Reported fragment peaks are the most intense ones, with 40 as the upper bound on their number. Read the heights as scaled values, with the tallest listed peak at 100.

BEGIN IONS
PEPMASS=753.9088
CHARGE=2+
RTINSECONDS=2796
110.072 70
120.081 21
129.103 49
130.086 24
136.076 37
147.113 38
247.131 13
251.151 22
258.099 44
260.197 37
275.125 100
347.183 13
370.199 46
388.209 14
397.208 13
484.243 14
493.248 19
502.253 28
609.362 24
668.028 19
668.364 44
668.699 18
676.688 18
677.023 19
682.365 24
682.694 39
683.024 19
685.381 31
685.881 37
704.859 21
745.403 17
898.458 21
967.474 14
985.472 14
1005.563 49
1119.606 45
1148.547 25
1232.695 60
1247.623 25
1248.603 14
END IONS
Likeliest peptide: HHLNPLADSYVLK - very high
Precursor mass error: +2.6 ppm
Share of listed intensity explained: 74%
Bond coverage: 9 of 12
Source protein: AT-rich interactive domain-containing protein 5B (ARID5B, Q14865)
Precursor neutral mass: 1505.803 Da
Order taken from the database: P5-D8
Fragment ions: immonium H (110.072) | y1-H2O (129.103) | y1-NH3 (130.086) | immonium Y (136.076) | y1 (147.113) | a2 (247.131) | internal-HL (251.151) | y2 (260.197) | b2 (275.125) | b3-H2O (370.199) | b3 (388.209) | internal-PLAD (397.208) | b4-H2O (484.243) | b9^2 (493.248) | b4 (502.253) | y5 (609.362) | y12^2 (685.381) | y12^2+i (685.881) | p-NH3^2 (745.403) | b8 (898.458) | b9-H2O (967.474) | b9 (985.472) | y9 (1005.563) | y10 (1119.606) | b10 (1148.547) | y11 (1232.695) | b11 (1247.623)

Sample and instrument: The analysed material came from Homo sapiens. Sample conditions: strain: U2OS; treatment: hydroxyurea; time: 24 h; extract: His10-SUMO-2 conjugate purification (denaturing). Proteins were digested with trypsin. The data were collected using HCD fragmentation.